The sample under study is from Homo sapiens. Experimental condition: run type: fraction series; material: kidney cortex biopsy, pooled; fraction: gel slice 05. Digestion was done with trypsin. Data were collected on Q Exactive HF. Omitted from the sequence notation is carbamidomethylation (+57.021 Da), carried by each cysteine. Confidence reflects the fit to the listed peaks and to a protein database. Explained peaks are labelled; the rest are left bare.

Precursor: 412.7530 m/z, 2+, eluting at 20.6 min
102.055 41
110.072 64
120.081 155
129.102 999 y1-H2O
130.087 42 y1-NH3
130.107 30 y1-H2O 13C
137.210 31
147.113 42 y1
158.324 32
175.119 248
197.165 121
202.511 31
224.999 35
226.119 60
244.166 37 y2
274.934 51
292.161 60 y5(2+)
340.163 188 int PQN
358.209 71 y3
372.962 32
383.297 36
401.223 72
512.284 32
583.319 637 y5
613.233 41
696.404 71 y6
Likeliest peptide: KLPQNPK
Certainty: 99%
Other contenders: none found
Modifications: none
Calculated monoisotopic mass: 823.4916 Da
Species: Homo sapiens